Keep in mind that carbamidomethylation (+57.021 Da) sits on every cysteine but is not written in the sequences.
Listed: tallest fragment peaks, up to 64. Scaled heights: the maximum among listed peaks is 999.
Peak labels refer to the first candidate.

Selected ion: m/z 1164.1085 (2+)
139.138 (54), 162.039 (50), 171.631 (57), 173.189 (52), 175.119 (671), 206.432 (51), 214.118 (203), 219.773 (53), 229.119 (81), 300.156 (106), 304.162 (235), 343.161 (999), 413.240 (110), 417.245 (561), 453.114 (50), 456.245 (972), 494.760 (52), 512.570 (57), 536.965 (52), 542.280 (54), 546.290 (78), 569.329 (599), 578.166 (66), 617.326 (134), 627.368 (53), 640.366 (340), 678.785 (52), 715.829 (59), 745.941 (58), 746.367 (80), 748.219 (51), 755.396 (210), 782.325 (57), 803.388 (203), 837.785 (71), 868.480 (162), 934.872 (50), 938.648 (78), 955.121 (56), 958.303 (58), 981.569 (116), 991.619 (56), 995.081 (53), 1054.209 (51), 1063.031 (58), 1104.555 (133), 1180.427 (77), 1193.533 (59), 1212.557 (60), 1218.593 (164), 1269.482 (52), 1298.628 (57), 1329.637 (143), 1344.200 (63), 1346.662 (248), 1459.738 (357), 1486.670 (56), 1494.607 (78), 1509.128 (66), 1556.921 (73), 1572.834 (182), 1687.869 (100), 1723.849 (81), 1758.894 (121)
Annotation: 343.161 -> b3, 456.245 -> b4, 175.119 -> y1, 569.329 -> b5, 417.245 -> y3, 1459.738 -> y13, 640.366 -> b6, 1346.662 -> y12, 304.162 -> y2, 755.396 -> b7, 214.118 -> b2, 803.388 -> y7, 1572.834 -> y14, 1218.593 -> y11, 868.480 -> b8, 1329.637 -> y12-NH3, 617.326 -> y5, 1104.555 -> y10, 1758.894 -> y16, 981.569 -> b9, 413.240 -> int ILAD, 300.156 -> int LAD, 1687.869 -> y15, 229.119 -> int VE, 746.367 -> y6, 546.290 -> y4
Call: (+43.01)-AVEILADIIQNSTLGEAEIER
Confidence: 99%
Modified residues: carbamylation on the N-terminus
Formula: C99H167N27O37
Species: Homo sapiens
Order taken from the database: A1-V2, S12-L14

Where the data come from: The sample originates from Homo sapiens. Sample details: clinical group: histologically normal; time: adult; material: CD4+ T cells; extract: basic reversed-phase peptide fractionation; method: basic reversed-phase fractionation, LTQ Orbitrap Elite; fraction: 01. The proteins were cleaved with trypsin. MS2 fragmentation method: HCD.